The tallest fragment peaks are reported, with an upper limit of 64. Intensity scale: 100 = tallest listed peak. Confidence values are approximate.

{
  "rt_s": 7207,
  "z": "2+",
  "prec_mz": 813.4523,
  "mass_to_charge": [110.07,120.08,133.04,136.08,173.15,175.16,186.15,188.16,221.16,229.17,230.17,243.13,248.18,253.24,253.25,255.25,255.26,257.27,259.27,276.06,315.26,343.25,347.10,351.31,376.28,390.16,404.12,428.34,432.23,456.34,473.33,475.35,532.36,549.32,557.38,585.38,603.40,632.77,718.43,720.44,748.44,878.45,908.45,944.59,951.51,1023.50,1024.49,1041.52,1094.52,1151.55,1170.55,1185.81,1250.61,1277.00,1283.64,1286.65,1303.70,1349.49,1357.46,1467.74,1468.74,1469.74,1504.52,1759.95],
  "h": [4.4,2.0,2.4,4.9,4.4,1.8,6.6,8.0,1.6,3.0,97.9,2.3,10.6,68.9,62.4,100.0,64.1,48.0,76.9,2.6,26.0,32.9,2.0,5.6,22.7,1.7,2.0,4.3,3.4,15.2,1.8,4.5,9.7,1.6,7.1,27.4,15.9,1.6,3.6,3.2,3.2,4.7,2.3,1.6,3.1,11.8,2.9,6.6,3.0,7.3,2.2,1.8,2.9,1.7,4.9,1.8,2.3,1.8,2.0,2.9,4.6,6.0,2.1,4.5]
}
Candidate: [TMT6plex]-LLEYC[Carbamidomethyl]DAGVK[TMT6plex] - secure, 99%
Modified residues: a TMT 6/10/11-plex tag on the N-terminus, carbamidomethylation on C5 and a TMT 6/10/11-plex tag on K10 | Precursor mass error: +0.0 ppm | Explained intensity: 39% | Cleavages seen: 9 of 9 | Protein match: Formyltetrahydrofolate dehydrogenase (MGAL_10B056809, A0A8B6EE15) | Position in protein: 181-190 | Organism: Mytilus galloprovincialis | Neutral mass: 1624.890 Da | Order taken from the database: none
What each peak is: 133.04 [C(cam) immonium] | 136.08 [Y immonium] | 230.17 [cleaved tag] | 315.26 [a1] | 343.25 [b1] | 347.10 [internal-C[Carbamidomethyl]DA] | 376.28 [y1] | 404.12 [internal-C[Carbamidomethyl]DAG] | 428.34 [a2] | 456.34 [b2] | 475.35 [y2] | 532.36 [y3] | 557.38 [a3] | 585.38 [b3] | 603.40 [y4] | 718.43 [y5] | 720.44 [a4] | 748.44 [b4] | 878.45 [y6] | 1023.50 [b6] | 1024.49 [y7-NH3] | 1041.52 [y7] | 1094.52 [b7] | 1151.55 [b8] | 1170.55 [y8] | 1250.61 [b9] | 1283.64 [y9]

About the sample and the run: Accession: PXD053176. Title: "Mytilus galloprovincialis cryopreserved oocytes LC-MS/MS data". The sample was prepared from Mytilus galloprovincialis. The sample: material: oocytes; multiplexed conditions: seawater control, DMSO 1.5 M, ethylene glycol 1.5 M, each cryoprotectant with flash freezing or monitored slow freezing; fraction: 5. Cleavage enzyme: trypsin. The peptides were measured on LTQ Orbitrap Elite.